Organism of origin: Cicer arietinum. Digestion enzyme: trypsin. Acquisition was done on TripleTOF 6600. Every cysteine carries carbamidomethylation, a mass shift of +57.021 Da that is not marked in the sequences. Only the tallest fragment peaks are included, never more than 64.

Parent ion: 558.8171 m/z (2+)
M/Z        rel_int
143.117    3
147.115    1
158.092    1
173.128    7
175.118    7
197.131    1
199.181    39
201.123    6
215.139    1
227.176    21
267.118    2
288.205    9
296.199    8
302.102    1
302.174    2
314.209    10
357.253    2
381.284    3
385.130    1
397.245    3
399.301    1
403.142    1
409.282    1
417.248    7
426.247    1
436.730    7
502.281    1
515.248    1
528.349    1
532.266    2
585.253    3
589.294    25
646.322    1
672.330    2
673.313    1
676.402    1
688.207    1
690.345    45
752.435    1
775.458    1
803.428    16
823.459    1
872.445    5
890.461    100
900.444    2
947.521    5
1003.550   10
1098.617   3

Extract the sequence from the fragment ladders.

With a charge of 2+, the precursor at m/z 558.8171 amounts to 1115.620 Da as a neutral molecule.

Here is the y series, read from the C-terminus and starting from water plus a proton (19.018):
y1 175.118: +156.100 = R
y2 288.205: +113.087 = L/I
y3 417.248: +129.043 = E
y4 532.266: +115.018 = D
y5 589.294: +57.028 = G
y6 690.345: +101.051 = T
y7 803.428: +113.083 = L/I
y8 890.461: +87.033 = S
y9 1003.550: +113.089 = L/I
Taking the last y ion from MH+ leaves 113.08 = L/I

Take a proton (1.007) as the start and read the b series from the N-terminus:
b2 227.176: +226.169 = possibly L/I + L/I
b3 314.209: +87.033 = S
b5 528.349: +214.140 = a gap, perhaps L/I + T

The peptide in the match is LLSLTGDEIR, at 1115.619 Da by calculation. Caveat: nothing in these steps tells L from I.

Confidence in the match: confident
Marked peaks: y1-NH3 = 158.092, internal LS-CO = 173.128, y1 = 175.118, internal LT-H2O = 197.131, a2 = 199.181, internal LS = 201.123, internal LT = 215.139, b2 = 227.176, y2 = 288.205, b3-H2O = 296.199, internal GDE = 302.102, internal SLT = 302.174, b3 = 314.209, b4-H2O = 409.282, y3 = 417.248, y8-H2O++ = 436.730, y9++ = 502.281, y4-NH3 = 515.248, b5 = 528.349, y4 = 532.266, y5 = 589.294, y6-H2O = 672.330, y6-NH3 = 673.313, y6 = 690.345, y7 = 803.428, y8-H2O = 872.445, y8 = 890.461, y9 = 1003.550